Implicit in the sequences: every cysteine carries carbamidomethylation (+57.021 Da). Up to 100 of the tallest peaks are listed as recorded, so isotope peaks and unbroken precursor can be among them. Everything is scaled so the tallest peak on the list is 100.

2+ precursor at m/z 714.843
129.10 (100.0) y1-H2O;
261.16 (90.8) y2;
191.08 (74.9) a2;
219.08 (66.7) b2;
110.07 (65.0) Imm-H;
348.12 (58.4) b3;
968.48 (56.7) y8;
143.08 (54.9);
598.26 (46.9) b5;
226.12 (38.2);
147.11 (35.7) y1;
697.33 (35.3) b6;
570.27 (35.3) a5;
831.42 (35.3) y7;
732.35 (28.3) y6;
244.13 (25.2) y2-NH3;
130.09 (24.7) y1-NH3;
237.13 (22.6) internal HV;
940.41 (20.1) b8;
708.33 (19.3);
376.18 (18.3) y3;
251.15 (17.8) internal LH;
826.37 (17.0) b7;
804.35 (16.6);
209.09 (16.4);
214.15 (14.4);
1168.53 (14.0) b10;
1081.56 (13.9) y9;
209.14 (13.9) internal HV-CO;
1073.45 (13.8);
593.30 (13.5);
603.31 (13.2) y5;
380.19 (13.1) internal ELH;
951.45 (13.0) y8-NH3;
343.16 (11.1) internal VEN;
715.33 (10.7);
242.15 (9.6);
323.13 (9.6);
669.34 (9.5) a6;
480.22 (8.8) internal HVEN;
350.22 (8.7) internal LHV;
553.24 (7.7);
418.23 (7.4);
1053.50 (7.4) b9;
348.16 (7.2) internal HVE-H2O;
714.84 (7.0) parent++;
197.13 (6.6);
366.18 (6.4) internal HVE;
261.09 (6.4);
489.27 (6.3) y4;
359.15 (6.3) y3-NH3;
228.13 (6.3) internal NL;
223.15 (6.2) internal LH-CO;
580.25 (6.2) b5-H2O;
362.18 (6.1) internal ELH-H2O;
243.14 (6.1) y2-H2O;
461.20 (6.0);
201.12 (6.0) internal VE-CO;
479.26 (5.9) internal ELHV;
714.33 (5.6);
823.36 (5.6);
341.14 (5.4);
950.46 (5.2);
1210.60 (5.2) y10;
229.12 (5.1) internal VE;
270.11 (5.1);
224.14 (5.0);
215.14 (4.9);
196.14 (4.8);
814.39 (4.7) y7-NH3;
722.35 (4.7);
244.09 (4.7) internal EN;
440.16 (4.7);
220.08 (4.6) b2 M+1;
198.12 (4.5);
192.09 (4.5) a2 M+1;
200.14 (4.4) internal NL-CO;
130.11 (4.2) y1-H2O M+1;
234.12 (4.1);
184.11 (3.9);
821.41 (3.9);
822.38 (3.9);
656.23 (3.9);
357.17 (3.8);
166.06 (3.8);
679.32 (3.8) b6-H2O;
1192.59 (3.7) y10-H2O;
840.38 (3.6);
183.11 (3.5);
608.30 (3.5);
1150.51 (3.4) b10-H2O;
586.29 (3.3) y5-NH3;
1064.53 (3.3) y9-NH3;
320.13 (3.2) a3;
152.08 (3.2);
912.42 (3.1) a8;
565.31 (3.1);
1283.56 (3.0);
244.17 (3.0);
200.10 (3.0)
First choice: SMELHVENLDNK - 99%
Calculated monoisotopic mass: 1427.6715 Da
Cleavages seen: 10 of 11
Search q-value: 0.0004
Protein's organism: Spodoptera frugiperda
Order not fixed by the main ion series: S1-M2

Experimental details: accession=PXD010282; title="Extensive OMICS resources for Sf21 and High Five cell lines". The study covers Spodoptera frugiperda and Trichoplusia ni. Conditions of this sample: strain: Sf21; material: cells; extract: tryptic peptides, high pH reversed-phase prefractionated; method: MaxQuant Andromeda peak list, HCD FTMS. Enzyme: trypsin. These are deconvoluted peaks, so an ion of higher charge, the precursor included, can appear at its 1+ m/z.